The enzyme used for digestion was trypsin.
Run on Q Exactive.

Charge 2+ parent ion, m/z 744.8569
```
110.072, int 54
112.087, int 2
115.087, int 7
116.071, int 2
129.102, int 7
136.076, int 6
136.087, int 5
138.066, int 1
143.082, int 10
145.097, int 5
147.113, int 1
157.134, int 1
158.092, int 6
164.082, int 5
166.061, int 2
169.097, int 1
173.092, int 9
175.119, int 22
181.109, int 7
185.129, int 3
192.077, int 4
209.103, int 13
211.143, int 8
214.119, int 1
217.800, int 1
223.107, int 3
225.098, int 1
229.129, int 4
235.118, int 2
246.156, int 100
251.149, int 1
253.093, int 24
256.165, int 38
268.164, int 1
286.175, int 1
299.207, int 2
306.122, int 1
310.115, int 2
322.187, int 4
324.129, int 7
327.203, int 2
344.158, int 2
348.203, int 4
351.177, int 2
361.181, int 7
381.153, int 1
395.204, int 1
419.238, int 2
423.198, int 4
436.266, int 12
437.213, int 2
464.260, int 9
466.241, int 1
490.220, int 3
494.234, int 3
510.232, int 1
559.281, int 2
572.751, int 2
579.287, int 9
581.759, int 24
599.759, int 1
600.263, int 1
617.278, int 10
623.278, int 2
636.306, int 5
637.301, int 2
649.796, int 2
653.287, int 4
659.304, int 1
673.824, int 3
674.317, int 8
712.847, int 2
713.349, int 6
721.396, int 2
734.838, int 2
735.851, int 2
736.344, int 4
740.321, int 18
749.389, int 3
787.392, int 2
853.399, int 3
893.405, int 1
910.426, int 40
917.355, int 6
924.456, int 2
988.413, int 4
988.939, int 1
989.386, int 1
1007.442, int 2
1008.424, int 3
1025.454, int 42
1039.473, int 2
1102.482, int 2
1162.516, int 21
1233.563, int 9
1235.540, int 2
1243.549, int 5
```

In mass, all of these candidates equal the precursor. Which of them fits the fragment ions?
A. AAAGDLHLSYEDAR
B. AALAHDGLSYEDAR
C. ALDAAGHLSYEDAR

B, that is, AALAHDGLSYEDAR. Matched b and y ion counts: 13 for A, 22 for B and 11 for C.

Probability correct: 0.99
Fragment assignments:
* 175.119 = y1
* 246.156 = y2
* 361.181 = y3
* 490.220 = y4
* 653.287 = y5
* 740.321 = y6
* 853.399 = y7
* 910.426 = y8
* 1025.454 = y9
* 1162.516 = y10
* 581.759 = y10++
* 1233.563 = y11
* 617.278 = y11++
* 673.824 = y12++
* 143.082 = b2
* 256.165 = b3
* 327.203 = b4
* 464.260 = b5
* 579.287 = b6
* 636.306 = b7
* 749.389 = b8
* 1243.549 = b12
* 158.092 = y1-NH3
* 229.129 = y2-NH3
* 344.158 = y3-NH3
* 893.405 = y8-NH3
* 1007.442 = y9-H2O
* 1008.424 = y9-NH3
* 572.751 = y10-H2O++
* 115.087 = a2
* 299.207 = a4
* 436.266 = a5
* 721.396 = a8
* 735.851 = precursor-H2O++
* 736.344 = precursor-NH3++
* 157.134 = internal AL-CO
* 181.109 = internal AH-CO
* 185.129 = internal AL
* 209.103 = internal AH
* 225.098 = internal HD-CO
* 253.093 = internal HD
* 310.115 = internal HDG
* 322.187 = internal LAH
* 324.129 = internal AHD
* 381.153 = internal AHDG
* 423.198 = internal HDGL
* 437.213 = internal LAHD
* 110.072 = imm. H
* 112.087 = imm. R-NH3
* 136.076 = imm. Y